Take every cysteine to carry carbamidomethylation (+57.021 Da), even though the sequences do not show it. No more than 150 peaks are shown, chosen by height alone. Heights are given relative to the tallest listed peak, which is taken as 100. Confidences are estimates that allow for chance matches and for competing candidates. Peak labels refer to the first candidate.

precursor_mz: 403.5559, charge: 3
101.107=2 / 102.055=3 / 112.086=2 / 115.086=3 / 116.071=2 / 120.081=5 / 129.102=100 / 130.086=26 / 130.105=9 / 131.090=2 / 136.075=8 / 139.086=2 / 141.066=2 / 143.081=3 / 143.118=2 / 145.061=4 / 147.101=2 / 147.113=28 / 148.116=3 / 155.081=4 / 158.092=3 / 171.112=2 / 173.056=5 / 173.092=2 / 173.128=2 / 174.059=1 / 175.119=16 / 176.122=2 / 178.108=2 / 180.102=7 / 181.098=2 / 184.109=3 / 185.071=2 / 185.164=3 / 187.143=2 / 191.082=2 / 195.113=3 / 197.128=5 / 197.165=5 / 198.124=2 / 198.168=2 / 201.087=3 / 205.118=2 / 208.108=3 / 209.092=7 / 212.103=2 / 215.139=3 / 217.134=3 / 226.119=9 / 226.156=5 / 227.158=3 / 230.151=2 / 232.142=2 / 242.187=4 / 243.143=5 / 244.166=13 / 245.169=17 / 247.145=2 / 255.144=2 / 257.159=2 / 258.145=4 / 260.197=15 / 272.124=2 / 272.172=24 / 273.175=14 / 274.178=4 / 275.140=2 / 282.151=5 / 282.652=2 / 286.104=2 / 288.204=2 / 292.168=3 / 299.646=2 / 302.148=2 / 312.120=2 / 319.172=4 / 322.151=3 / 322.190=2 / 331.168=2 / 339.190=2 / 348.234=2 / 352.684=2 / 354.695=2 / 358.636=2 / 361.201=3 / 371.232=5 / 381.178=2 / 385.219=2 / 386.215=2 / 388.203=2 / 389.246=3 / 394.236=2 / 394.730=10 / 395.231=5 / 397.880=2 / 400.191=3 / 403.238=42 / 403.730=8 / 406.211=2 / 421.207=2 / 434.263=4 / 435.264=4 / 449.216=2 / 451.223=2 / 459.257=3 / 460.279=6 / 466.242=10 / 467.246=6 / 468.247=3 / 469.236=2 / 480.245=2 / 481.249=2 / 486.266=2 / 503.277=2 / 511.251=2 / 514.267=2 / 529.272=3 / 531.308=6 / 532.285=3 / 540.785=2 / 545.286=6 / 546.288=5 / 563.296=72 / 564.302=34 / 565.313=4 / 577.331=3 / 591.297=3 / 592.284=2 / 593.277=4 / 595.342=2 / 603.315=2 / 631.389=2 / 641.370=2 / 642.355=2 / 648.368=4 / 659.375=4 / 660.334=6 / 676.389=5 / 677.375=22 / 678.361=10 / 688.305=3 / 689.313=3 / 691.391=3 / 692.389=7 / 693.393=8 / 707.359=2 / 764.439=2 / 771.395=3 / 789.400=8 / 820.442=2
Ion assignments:
147.113 → y1 +K
260.197 → y2 +L
389.246 → y3 +E
460.279 → y4 +A
531.308 → y5 +A
789.400 → y7 +EE
459.257 → y8++ +K
540.785 → y9++ +Y
292.168 → b2 +KY
678.361 → b5 +KEE
129.102 → y1-H2O
130.086 → y1-NH3
242.187 → y2-H2O
371.232 → y3-H2O
257.159 → y5-H2O++
642.355 → y6-H2O
771.395 → y7-H2O
275.140 → b2-NH3
532.285 → b4-NH3
660.334 → b5-H2O
331.168 → b5-NH3++
101.107 → a1
397.880 → prec-NH3+++
102.055 → immonium E
136.075 → immonium Y
130.105 → y1-H2O M+1
131.090 → y1-NH3 M+1
148.116 → y1 M+1
Suggested sequence: KYKEEAAELK
How sure: 0.99
Close rivals: -
Formula: C54H89N13O18 | Monoisotopic mass: 1207.6449 Da | Mass error: +0.8 ppm | Bonds covered: 8 of 9 | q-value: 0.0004 | Species: Pisum sativum | Measured neutral mass: 1207.646 Da

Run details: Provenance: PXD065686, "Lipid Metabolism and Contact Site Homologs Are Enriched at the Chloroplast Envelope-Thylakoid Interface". Source organism: Lathyrus oleraceus. Conditions of this sample: material: chloroplast membrane fraction; extract: sucrose gradient membrane fraction, in-gel tryptic digest. The digesting enzyme was trypsin. The experiment used Orbitrap Eclipse as its mass spectrometer.